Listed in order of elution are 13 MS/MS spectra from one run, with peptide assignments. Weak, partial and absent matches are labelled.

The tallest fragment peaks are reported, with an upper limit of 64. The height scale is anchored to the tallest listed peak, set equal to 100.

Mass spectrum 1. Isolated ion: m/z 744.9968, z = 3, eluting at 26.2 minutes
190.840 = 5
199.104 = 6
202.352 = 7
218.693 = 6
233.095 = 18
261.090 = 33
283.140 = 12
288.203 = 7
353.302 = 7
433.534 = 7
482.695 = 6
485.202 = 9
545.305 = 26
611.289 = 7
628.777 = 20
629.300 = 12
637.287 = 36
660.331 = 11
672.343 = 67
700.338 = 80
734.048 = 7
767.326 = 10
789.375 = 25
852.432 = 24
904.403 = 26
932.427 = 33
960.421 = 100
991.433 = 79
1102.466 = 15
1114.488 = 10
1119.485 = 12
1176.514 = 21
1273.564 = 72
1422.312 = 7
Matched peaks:
int. PM(+31.99)-CO 233.095
int. PM(+31.99) 261.090
int. PGQ 283.140
y2 288.203
int. PGQSD 485.202
y4 545.305
b7-H2O 611.289
y11-NH3++ 628.777
b7 629.300
y11++ 637.287
y5 660.331
a8 672.343
b8 700.338
y13++ 767.326
y6 789.375
y7 904.403
a10 932.427
b10 960.421
y8 991.433
y9-NH3 1102.466
b12 1114.488
y9 1119.485
y10 1176.514
y11 1273.564
ID: SRPSGGSAPM(+31.99)PGQSDEDEQIR
Confidence in the match: fairly confident, 85%
Precursor mass error: -1.2 ppm; Protein: Cell division protein FtsZ (ftsZ, Q8KGD8); Residues: 395-415; Order not shown by the fragments: S1-S7, P9-M10, E18-Q19, I20-R21

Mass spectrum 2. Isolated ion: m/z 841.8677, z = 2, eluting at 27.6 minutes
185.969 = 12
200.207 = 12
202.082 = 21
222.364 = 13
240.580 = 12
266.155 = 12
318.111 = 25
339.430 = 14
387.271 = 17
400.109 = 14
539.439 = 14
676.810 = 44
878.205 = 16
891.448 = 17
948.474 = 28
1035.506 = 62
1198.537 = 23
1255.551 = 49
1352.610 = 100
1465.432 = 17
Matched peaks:
b2 202.082
int. PGM(+31.99) 318.111
y3 387.271
y13++ 676.810
y8 891.448
y9 948.474
y10 1035.506
y11 1198.537
y12 1255.551
y13 1352.610
ID: NSEPGM(+31.99)SGSSSNEVLR
Confidence in the match: fairly confident, 90%
Precursor mass error: -0.3 ppm; Protein: Dihydroflavonol 4-reductase family (CT1931, Q8KB60); Residues: 183-198; Order not shown by the fragments: N1-S2, S9-E13, V14-R16

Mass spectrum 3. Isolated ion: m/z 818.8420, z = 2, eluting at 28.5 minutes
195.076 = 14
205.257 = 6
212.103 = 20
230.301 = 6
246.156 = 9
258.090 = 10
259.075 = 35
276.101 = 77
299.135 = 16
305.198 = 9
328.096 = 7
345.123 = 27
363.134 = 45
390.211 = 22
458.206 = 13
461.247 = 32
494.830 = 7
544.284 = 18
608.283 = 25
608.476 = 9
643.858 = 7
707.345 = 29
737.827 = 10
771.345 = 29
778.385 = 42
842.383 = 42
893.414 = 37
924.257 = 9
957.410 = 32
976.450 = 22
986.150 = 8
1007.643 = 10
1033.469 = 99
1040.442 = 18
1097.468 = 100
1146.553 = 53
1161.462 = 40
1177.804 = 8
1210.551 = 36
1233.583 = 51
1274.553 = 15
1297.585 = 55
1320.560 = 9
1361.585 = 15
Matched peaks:
b2-CH4SO 212.103
y2 246.156
b2-H2O 258.090
b2-NH3 259.075
b2 276.101
b3-CH4SO 299.135
b3-H2O 345.123
b3 363.134
y4 390.211
b4-H2O 458.206
y5 461.247
y11 1161.462
y12 1274.553
y13 1361.585
ID: M(+15.99)QSLGM(+31.99)DAYMAGSAR
Confidence in the match: doubtful, 20%
Also possible: M(+15.99)QSLGMDAYM(+31.99)AGSAR - doubtful, 15%
The fragments leave the site open.

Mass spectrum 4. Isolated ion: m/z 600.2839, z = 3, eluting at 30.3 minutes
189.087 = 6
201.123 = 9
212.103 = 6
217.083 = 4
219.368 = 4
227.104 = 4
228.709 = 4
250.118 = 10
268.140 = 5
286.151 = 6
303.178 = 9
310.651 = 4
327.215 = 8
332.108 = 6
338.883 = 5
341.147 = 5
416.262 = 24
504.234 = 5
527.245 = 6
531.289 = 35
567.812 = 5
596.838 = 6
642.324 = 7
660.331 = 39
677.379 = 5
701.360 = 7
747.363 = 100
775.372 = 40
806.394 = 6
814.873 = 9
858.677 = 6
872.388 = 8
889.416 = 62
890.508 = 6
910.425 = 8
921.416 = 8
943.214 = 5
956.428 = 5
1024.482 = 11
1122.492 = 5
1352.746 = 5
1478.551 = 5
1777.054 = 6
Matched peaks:
int. SE-CO 189.087
int. SE 217.083
y2-NH3 286.151
y2 303.178
b3 327.215
int. SED 332.108
y3 416.262
y4 531.289
y5 660.331
y6 747.363
b7 775.372
y13++ 814.873
b8-NH3 872.388
b8 889.416
y7 910.425
b10-NH3 1122.492
ID: AVRYP(+15.99)GDNYSEDLQR
Confidence in the match: leaning, 70%

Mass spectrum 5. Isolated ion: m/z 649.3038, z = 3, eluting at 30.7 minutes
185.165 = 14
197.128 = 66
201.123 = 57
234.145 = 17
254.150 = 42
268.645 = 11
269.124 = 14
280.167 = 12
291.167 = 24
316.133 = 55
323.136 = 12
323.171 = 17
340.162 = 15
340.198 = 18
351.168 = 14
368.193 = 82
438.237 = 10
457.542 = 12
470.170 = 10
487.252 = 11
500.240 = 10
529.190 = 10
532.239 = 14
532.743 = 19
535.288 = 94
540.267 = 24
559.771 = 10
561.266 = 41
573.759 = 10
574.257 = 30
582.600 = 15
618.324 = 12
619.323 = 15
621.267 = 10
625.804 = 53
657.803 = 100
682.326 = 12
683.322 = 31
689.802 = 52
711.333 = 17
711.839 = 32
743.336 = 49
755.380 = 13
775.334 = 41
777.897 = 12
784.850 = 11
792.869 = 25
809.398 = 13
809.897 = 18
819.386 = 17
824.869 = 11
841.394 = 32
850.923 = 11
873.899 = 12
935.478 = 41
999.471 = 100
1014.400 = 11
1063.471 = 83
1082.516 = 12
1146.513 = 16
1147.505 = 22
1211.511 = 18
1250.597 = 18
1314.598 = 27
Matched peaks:
b2 201.123
y2 234.145
int. PVG 254.150
int. GNP 269.124
b3-H2O 280.167
y3 291.167
int. PAM(+15.99) 316.133
int. GNPA 340.162
int. PVGN 368.193
y4 438.237
int. PM(+31.99)HM 529.190
y9++ 532.239
y5 535.288
y16+++ 582.600
y12-CH4SO++ 657.803
y12++ 689.802
y14-CH4SO++ 743.336
y14++ 775.334
y15-CH4SO++ 792.869
y15++ 824.869
y9 1063.471
y10-CH4SO 1146.513
y12-CH4SO 1314.598
ID: VTPVGNPAM(+15.99)PM(+31.99)HMPFGSK
Confidence in the match: tentative, 40%
Also possible: VTPVGNPAM(+15.99)PMHM(+31.99)PFGSK - tentative, 40%; VTPVGNP(+15.99)AMPMHM(+31.99)PFGSK - doubtful, 5%
The fragments leave the site open.
Protein: Peroxiredoxin family protein (CT0861, Q8KE31); Residues: 56-73

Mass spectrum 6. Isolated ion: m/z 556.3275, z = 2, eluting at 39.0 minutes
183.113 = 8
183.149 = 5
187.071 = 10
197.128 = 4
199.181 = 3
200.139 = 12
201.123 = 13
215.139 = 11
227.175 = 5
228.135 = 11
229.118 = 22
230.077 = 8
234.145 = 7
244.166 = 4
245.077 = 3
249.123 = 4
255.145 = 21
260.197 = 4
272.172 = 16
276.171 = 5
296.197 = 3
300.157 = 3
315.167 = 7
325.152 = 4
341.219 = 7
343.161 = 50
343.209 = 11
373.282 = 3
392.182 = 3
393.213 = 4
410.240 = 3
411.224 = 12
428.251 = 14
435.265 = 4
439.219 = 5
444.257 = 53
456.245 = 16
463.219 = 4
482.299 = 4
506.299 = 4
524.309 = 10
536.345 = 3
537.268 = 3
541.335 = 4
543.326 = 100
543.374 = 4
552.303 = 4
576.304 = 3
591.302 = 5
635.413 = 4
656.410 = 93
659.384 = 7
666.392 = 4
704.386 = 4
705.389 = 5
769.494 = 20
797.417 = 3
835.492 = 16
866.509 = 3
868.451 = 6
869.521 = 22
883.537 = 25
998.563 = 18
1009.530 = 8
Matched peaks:
int. LL-CO 199.181
int. NL-CO 200.139
a2 201.123
int. LL 227.175
int. NL 228.135
b2 229.118
int. DN 230.077
y2-NH3 255.145
y2 272.172
a3 315.167
b3-H2O 325.152
int. NLL 341.219
b3 343.161
y3 343.209
a4 428.251
b4-NH3 439.219
y4 444.257
b4 456.245
y5 543.326
b5-NH3 552.303
y6 656.410
y7 769.494
y8-NH3 866.509
y8 883.537
y9 998.563
ID: LDNLLVTAPR
Confidence in the match: confident, 99%
Precursor mass error: +0.7 ppm; Protein: Schlafen AlbA-2 domain-containing protein (CT0676, Q8KEL2); Residues: 337-346; Order not shown by the fragments: P9-R10

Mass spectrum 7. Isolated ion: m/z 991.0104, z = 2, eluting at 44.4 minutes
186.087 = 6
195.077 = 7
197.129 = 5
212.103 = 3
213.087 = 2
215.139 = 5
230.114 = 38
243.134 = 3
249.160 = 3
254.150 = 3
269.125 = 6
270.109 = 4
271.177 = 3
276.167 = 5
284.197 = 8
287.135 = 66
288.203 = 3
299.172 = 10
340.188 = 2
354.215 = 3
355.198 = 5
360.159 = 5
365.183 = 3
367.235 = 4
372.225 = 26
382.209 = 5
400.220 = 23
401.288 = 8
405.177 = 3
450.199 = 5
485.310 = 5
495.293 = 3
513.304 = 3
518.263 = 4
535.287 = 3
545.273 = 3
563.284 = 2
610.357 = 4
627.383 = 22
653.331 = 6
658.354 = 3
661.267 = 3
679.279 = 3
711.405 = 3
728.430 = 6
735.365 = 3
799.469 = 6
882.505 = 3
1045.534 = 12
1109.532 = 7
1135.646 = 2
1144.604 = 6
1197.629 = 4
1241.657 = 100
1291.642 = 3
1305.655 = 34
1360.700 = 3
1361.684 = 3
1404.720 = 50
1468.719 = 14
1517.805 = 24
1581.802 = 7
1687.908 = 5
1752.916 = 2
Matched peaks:
int. QG 186.087
int. PV 197.129
b2-H2O 212.103
b2-NH3 213.087
int. EL-CO 215.139
b2 230.114
int. EL 243.134
b3-H2O 269.125
b3-NH3 270.109
y2-NH3 271.177
int. GII 284.197
b3 287.135
y2 288.203
int. QGI 299.172
int. PEL 340.188
int. PVM(+31.99) 360.159
a4 372.225
b4-H2O 382.209
b4 400.220
y3 401.288
a5 485.310
b5-H2O 495.293
b5 513.304
y5-NH3 610.357
y5 627.383
y11++ 653.331
b6-H2O 658.354
int. PVM(+31.99)M(+15.99)AT 679.279
y6-NH3 711.405
y6 728.430
y7 799.469
y8-CH4SO 882.505
y9-CH4SO 1045.534
y9 1109.532
y10-CH4SO 1144.604
y11-CH4SO 1241.657
y11 1305.655
y12-CH4SO 1404.720
y12 1468.719
y13-CH4SO 1517.805
y13 1581.802
y15-CH4SO 1687.908
ID: TQGIIYPVM(+31.99)M(+15.99)ATPELIR
Confidence in the match: fairly confident, 90%
Precursor mass error: +0.1 ppm; Protein: Thiol:disulfide interchange protein, thioredoxin family protein (CT2233, Q8KAD0); Residues: 109-125; Order not shown by the fragments: T1-Q2, P7-V8, M9-M10, P13-E14, I16-R17

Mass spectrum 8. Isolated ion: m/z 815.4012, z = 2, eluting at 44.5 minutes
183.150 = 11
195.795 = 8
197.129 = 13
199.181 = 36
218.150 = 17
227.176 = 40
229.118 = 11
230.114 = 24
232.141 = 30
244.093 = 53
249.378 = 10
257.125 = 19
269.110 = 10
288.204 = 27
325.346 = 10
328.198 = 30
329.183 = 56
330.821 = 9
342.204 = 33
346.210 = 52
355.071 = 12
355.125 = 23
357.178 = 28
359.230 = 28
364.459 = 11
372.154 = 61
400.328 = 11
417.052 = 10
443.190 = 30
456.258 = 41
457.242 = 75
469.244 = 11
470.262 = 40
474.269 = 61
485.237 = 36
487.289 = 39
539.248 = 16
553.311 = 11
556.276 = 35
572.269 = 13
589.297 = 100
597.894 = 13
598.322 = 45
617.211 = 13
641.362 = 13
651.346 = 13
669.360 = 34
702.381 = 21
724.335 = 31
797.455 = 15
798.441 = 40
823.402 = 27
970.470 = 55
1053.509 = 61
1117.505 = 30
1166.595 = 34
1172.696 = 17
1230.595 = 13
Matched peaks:
y2 232.141
y6 724.335
y7 823.402
y8 970.470
y9-CH4SO 1053.509
y9 1117.505
y10-CH4SO 1166.595
y10 1230.595
ID: GITQIM(+15.99)FVM(+31.99)ITDGR
Confidence in the match: tentative, 40%

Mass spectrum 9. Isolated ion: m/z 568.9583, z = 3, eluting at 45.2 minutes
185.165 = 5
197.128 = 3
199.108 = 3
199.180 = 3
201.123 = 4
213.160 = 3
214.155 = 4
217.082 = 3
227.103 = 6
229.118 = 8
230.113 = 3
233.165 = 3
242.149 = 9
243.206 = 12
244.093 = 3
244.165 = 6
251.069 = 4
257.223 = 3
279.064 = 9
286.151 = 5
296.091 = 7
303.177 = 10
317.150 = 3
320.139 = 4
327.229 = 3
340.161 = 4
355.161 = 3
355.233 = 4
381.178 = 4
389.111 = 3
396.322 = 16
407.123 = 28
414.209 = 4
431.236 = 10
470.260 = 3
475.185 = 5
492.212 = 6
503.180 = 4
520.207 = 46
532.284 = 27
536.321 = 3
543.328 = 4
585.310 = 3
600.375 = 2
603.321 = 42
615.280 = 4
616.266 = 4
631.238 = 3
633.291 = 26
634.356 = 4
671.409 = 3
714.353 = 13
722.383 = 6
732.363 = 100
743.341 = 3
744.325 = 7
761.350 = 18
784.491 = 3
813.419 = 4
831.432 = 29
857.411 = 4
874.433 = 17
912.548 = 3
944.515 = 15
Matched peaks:
int. LV-CO 185.165
int. VE-CO 201.123
int. LV 213.160
int. QL-CO 214.155
int. VE 229.118
int. TQ 230.113
int. QL 242.149
int. DQ 244.093
a2 251.069
b2 279.064
y2-NH3 286.151
y2 303.177
int. QLI 355.233
b3-H2O 389.111
b3 407.123
y3-NH3 414.209
y3 431.236
int. DQLI 470.260
a4 492.212
b4-NH3 503.180
b4 520.207
y4 532.284
y5-H2O 585.310
y5 603.321
b5-H2O 615.280
b5-NH3 616.266
b5 633.291
y6-H2O 714.353
y6 732.363
b6-H2O 743.341
b6-NH3 744.325
b6 761.350
y7-H2O 813.419
y7 831.432
b7-NH3 857.411
b7 874.433
y8 944.515
ID: M(+31.99)DQLIQLVEATQQR
Confidence in the match: fairly confident, 90%
Precursor mass error: +1.1 ppm; Protein: Large ribosomal subunit protein bL19 (rplS, Q8KD91); Residues: 1-14; Order not shown by the fragments: M1-D2, Q13-R14

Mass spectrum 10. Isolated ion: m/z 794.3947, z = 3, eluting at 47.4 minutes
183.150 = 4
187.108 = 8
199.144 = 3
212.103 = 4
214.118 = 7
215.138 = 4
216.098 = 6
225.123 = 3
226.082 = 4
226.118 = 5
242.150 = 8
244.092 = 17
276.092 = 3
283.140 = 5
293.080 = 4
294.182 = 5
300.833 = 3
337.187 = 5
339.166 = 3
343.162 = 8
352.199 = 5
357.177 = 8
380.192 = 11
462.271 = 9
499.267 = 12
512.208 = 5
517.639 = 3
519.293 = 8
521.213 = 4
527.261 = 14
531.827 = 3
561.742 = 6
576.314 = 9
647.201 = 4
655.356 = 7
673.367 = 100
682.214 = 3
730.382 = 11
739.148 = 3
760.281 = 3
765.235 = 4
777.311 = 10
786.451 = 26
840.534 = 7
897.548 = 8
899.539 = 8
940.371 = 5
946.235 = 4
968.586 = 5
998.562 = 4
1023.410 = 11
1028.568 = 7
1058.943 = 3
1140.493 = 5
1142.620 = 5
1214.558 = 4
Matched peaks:
int. VV 199.144
int. PGG 212.103
int. VN 214.118
int. EN-CO 216.098
b2-NH3 225.123
int. EN-H2O 226.082
int. GPA 226.118
b2 242.150
int. EN 244.092
int. GGPA 283.140
int. M(+31.99)E 293.080
y2 294.182
y7++ 337.187
int. NEI-H2O 339.166
int. VNE 343.162
int. NEI 357.177
int. PGGPA 380.192
y4 462.271
y5 519.293
int. PGGPAF 527.261
y6 576.314
y7 673.367
b6-NH3 760.281
b6 777.311
y8 786.451
y9 899.539
b7 940.371
b8-H2O 1023.410
y10 1028.568
b9 1140.493
y11 1142.620
ID: LQM(+31.99)ENEYTVVNEIIPGGPAFK
Confidence in the match: fairly confident, 85%
Precursor mass error: +0.1 ppm; Protein: Carboxyl-terminal protease (prc, Q8KDJ6); Residues: 233-253; Order not shown by the fragments: L1-Q2, M3-E6, T8-V9, P18-A19, F20-K21

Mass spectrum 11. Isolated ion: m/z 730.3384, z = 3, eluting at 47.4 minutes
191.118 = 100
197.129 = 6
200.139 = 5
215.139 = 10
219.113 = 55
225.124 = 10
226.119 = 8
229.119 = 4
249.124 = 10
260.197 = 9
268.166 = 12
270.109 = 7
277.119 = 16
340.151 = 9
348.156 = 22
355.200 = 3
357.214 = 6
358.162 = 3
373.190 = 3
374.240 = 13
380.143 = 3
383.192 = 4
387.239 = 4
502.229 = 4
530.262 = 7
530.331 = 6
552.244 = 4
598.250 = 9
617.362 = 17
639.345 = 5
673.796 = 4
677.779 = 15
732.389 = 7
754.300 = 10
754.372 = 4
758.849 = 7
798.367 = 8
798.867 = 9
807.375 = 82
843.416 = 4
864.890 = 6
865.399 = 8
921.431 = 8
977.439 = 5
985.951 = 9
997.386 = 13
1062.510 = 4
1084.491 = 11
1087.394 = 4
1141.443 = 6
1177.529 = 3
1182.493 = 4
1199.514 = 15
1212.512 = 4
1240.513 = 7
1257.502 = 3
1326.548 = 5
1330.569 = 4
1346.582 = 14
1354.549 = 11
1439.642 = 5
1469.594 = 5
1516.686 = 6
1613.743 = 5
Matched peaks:
a2 191.118
b2 219.113
int. LD 229.119
int. FE-CO 249.124
y2 260.197
int. PGL 268.166
int. DPG 270.109
int. FE 277.119
int. ELD-H2O 340.151
b3 348.156
y3-NH3 357.214
int. ELD 358.162
y3 374.240
int. LDPG 383.192
int. PGLFD 530.262
y5 530.331
y6 617.362
y12++ 673.796
y7 732.389
y14++ 758.849
y15-H2O++ 798.367
y15-NH3++ 798.867
y15++ 807.375
y16++ 864.890
y16++ isotope 865.399
y17++ 921.431
y18-NH3++ 977.439
y18++ 985.951
y10 1084.491
y11-NH3 1182.493
y11 1199.514
y12 1346.582
y14 1516.686
y15 1613.743
ID: AFELDPGLFDSDQDSGVNIK plus a sodium ion in place of a proton (+21.982 Da), site not determined
Confidence in the match: fairly confident, 90%
Protein: Cell division protein FtsZ (ftsZ, Q8KGD8); Residues: 2-21

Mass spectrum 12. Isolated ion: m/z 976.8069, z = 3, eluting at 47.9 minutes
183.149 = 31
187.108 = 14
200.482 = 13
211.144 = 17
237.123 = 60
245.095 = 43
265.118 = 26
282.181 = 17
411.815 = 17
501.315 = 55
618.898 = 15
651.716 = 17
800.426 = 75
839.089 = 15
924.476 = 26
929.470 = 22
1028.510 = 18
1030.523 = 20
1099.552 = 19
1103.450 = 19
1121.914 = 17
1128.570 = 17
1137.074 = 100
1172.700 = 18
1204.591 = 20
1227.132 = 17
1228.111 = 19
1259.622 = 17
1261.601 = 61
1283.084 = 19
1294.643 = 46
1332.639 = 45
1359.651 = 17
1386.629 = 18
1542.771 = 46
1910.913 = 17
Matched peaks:
int. PI-CO 183.149
int. PI 211.144
a2 237.123
int. PM(+15.99) 245.095
b2 265.118
int. PIA 282.181
y4 501.315
y7 800.426
y8 929.470
y9 1030.523
b9 1103.450
y22-NH3++ 1128.570
y22++ 1137.074
y11 1204.591
y12 1261.601
y13 1332.639
b12 1386.629
y15 1542.771
ID: TYFPM(+15.99)PDNVIAVPIAGSSTEPSDVLNR with a sodium ion in place of a proton (+21.982 Da) (unlocalised)
Confidence in the match: doubtful, 35%
Also possible: TYFP(+15.99)MPDNVIAVPIAGSSTEPSDVLNR + a sodium ion in place of a proton (+21.982 Da) (site open) - doubtful, 5%
The fragments leave the site open.

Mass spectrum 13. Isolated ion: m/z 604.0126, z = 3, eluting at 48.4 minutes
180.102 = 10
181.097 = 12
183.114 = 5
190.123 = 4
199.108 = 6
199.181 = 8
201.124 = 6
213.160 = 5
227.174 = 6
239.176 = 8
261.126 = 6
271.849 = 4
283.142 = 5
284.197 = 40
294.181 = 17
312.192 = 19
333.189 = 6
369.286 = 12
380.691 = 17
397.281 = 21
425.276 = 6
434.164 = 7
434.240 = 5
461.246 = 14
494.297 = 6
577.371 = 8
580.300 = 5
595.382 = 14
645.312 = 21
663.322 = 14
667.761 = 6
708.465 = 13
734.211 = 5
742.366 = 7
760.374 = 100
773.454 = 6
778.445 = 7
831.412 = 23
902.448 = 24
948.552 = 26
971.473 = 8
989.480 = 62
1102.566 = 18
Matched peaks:
int. PT-H2O 181.097
int. IS-H2O 183.114
int. PT 199.108
int. LI-CO 199.181
int. IS 201.124
int. LI 227.174
b3 284.197
int. IPT-H2O 294.181
int. IPT 312.192
y3 333.189
a4 369.286
y6++ 380.691
b4 397.281
int. LIPT 425.276
y4 461.246
b6-H2O 577.371
b6 595.382
y5-H2O 645.312
y5 663.322
b7 708.465
y6-H2O 742.366
y6 760.374
y7 831.412
y8 902.448
y9-H2O 971.473
y9 989.480
y10 1102.566
ID: VALIPTLISAAPW(+15.99)QASR
Confidence in the match: leaning, 75%

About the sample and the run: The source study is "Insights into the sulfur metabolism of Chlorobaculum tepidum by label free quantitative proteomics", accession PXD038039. Species sampled: Chlorobaculum tepidum TLS. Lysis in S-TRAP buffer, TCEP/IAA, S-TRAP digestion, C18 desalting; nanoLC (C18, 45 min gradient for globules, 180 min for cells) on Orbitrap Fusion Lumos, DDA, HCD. Conditions of this sample: material: extracellular sulfur globules; time: 40 hours post incubation. Cleavage enzyme: trypsin. Acquired with HCD fragmentation.